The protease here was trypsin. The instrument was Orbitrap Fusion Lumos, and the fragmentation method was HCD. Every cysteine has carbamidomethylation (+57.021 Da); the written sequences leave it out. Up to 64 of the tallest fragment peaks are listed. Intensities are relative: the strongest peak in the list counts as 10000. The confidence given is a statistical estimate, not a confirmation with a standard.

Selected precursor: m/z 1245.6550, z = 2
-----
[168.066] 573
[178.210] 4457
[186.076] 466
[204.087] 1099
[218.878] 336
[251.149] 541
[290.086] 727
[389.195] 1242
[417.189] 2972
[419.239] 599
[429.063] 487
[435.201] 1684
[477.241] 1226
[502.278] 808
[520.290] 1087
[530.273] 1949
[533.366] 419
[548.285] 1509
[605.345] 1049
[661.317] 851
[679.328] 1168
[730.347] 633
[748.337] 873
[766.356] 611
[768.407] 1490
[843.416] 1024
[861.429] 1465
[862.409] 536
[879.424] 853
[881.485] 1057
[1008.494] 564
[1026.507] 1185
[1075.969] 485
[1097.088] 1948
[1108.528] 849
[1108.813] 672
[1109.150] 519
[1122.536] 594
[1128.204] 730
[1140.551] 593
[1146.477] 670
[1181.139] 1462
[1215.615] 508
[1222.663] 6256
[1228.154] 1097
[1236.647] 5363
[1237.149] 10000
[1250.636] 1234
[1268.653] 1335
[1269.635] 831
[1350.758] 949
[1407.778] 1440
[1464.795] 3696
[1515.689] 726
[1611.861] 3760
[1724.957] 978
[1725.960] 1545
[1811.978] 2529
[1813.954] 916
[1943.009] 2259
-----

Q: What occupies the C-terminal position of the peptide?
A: Arginine (R).

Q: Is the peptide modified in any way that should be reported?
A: Nope.

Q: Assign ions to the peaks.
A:
251.149 internal HL
417.189 b_4-H2O
419.239 internal PAHL
435.201 b_4
477.241 y_5
520.290 a_5
530.273 b_5-H2O
548.285 b_5
605.345 y_6
661.317 b_6-H2O
679.328 b_6
748.337 b_7-H2O
766.356 b_7
768.407 y_7
861.429 b_8-H2O
879.424 b_8
881.485 y_8
1008.494 b_9-H2O
1026.507 b_9
1097.088 y_20^2+
1122.536 b_11-H2O
1140.551 b_11
1181.139 y_22^2+
1222.663 y_11
1236.647 p-H2O^2+
1237.149 p-NH3^2+
1250.636 b_12-H2O
1268.653 b_12
1350.758 y_12
1407.778 y_13
1464.795 y_14
1611.861 y_15
1724.957 y_16
1725.960 y_16 isotope
1811.978 y_17
1943.009 y_18

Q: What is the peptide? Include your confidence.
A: EPAHLMSLFGGKPMIIYKGGTSR - 0.99

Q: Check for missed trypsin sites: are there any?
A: 1 missed, following K18.

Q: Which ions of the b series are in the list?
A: b4, b5, b6, b7, b8, b9, b11 and b12.

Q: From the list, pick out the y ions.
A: y5, y6, y7, y8, y11, y12, y13, y14, y15, y16, y17, y18, y20 and y22.

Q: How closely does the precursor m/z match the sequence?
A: The deviation from the calculated m/z of 1245.6534 is +1.3 ppm.